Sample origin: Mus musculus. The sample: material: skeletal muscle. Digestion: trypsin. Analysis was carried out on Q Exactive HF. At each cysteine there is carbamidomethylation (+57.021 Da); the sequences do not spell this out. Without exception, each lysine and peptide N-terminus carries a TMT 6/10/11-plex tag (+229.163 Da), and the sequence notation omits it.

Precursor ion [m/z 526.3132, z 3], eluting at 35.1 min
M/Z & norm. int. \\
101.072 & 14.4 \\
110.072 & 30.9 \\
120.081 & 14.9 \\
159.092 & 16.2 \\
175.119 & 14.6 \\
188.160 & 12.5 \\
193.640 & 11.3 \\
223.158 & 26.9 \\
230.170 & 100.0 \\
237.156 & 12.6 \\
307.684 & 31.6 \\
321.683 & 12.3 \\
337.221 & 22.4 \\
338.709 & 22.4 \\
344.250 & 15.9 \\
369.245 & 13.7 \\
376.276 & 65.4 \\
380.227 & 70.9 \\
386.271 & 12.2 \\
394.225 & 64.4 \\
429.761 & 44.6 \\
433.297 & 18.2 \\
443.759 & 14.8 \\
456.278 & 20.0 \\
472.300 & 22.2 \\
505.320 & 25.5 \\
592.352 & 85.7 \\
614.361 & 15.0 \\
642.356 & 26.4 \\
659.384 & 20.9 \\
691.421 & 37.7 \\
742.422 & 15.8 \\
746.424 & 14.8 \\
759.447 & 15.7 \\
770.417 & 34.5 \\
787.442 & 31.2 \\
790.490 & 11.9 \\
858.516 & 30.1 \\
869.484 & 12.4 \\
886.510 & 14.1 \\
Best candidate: RSWQVVSEK
How sure: 99%
PTMs: only the fixed ones
Elemental formula: C65[13C]8H119N17[15N]2O19
Calculated mass: 1575.9139 Da
Share of listed intensity explained: 63%
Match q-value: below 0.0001
Source protein: Titin (Ttn, A2ASS6)
Position in protein: 30282-30290
Observed mass: 1575.918 Da
Stretches of unproven order: none
Peak assignments:
101.072 → imm Q
159.092 → imm W
193.640 → b1++
230.170 → whole tag
237.156 → b2++
321.683 → b3-NH3++
376.276 → y1+
386.271 → b1+
394.225 → b4++
443.759 → b5++
456.278 → b2-NH3+
505.320 → y2+
592.352 → y3+
642.356 → b3-NH3+
659.384 → b3+
691.421 → y4+
759.447 → a4+
770.417 → b4-NH3+
787.442 → b4+
790.490 → y5+
858.516 → a5+
869.484 → b5-NH3+
886.510 → b5+